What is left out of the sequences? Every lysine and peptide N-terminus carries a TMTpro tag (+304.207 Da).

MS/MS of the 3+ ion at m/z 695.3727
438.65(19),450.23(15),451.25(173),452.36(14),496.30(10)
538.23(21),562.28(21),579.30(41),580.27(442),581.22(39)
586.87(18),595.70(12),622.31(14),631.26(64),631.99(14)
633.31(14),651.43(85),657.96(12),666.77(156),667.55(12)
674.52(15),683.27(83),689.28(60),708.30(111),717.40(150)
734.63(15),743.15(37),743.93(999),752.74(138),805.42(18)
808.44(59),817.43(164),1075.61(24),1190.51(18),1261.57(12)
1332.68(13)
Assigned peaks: 451.25 = y1, 452.36 = y1 isotope, 538.23 = b8-H2O++, 562.28 = y2-H2O, 580.27 = y2, 631.26 = b10++, 651.43 = y3, 666.77 = b11++, 689.28 = p-H2O+++, 708.30 = b12-H2O++, 717.40 = b12++, 743.93 = b13-H2O++, 752.74 = b13++, 808.44 = b14-H2O++, 817.43 = b14++, 1075.61 = b8-H2O, 1190.51 = b9, 1261.57 = b10, 1332.68 = b11
Leading candidate: GETTTEAVD(-h2o)AATAEK
Reliability: 0.20
Competing matches: GE(-h2o)TTTEAVDAATAEK, 0.15; GETTTE(-h2o)AVDAATAEK, 0.15; GETT(-h2o)TEAVDAATAEK, 0.15; other, 0.35
The peaks do not settle the modification site.
Observed mass: 2083.096 Da

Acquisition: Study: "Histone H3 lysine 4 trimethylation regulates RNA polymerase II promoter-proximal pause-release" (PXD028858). Source organism: Mus musculus. Cell lysates immunoprecipitated with anti-RNAPII (8WG16) or IgG, on-bead trypsin/LysC digestion, TMTpro labelling, pooled, high-pH reversed-phase fractionation into 4 fractions plus unfractionated; nanoAcquity LC on Orbitrap Fusion Lumos. Sample details: strain: E14 embryonic stem cells, DPY30-mAID; material: cells; extract: immunoprecipitate; mixed conditions: vehicle (DMSO) 0 h and auxin 8 h; anti-RNA polymerase II and IgG control pull-downs. Cleaved with trypsin. Instrument = Orbitrap Fusion Lumos; fragmentation = CID. Fragment tolerance: 0.5 m/z.